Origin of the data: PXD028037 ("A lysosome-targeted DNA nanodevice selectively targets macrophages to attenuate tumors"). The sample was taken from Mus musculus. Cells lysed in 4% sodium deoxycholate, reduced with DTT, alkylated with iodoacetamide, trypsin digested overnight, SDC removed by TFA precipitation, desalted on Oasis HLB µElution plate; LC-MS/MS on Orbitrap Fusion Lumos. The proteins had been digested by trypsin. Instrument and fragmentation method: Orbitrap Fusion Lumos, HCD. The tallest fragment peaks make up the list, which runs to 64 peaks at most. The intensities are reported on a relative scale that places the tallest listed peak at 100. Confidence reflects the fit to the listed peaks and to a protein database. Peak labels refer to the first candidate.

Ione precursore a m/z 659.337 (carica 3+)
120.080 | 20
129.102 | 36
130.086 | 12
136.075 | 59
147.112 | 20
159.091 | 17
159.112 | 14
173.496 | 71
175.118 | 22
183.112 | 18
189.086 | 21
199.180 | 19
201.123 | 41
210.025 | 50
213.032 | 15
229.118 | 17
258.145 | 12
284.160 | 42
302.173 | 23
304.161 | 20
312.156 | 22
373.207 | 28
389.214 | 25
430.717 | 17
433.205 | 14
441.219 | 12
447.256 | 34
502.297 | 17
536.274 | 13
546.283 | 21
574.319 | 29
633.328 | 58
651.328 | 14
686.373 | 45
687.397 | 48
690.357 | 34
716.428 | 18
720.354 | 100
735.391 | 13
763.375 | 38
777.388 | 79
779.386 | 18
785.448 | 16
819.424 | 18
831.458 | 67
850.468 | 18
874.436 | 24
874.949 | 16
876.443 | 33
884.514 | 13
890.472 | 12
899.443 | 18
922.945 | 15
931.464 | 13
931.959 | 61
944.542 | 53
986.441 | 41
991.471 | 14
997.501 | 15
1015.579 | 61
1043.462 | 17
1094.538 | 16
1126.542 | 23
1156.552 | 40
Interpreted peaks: {"147.112": "y1 +K", "574.319": "y5", "687.397": "y6 +L", "850.468": "y7 +Y", "1094.538": "y9 +DE", "874.436": "y15++", "931.959": "y16++ +N[+0.9840]", "229.118": "b2 +LN[+0.9840]", "997.501": "b9", "1126.542": "b10 +E", "129.102": "y1-H2O", "130.086": "y1-NH3", "922.945": "y16-H2O++", "201.123": "a2", "258.145": "a3", "136.075": "imm Y"}
Hits:
- LN[+0.9840]GRPITEDEYLENALK, probability 98%
Theoretical neutral mass: 1974.9898 Da
Cleavages seen: 8 of 16
Protein: Guanylate-binding protein 3 (Gbp3, Q61107)
Protein positions: 183-199
Taxon: Mus musculus
Residues whose order the peaks leave open: G3-E8, E13-L16